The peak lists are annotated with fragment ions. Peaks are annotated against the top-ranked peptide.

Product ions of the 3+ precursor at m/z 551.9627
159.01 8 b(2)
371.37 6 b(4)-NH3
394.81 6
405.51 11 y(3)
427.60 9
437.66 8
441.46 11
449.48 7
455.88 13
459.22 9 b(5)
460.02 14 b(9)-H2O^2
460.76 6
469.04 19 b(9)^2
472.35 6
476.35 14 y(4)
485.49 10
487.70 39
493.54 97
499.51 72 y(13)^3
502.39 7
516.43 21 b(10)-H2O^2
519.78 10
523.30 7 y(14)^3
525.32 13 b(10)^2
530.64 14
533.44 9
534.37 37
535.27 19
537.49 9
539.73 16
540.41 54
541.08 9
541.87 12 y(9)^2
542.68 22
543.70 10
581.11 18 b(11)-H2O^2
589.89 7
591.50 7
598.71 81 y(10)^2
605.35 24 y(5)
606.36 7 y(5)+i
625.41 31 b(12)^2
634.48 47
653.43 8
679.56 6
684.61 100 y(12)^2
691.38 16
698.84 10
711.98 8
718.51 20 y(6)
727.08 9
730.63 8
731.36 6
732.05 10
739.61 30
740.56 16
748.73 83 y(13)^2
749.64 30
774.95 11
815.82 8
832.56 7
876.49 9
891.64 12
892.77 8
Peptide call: SAQTALNHILEAMVR
Chance of being right: 99%
Formula: C70H120N22O22S; Error: -0.3 ppm; Intensity explained: 45%; Bonds covered: 9 of 14; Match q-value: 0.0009; Stretches of unproven order: T4-A5, N7-I9, M13-R15

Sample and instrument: The study covers Bathymodiolus thermophilus and Bathymodiolus azoricus. Sample conditions: material: gill tissue. Enzymatic digestion was performed using trypsin. Expect fragment mass errors of up to 0.5 m/z.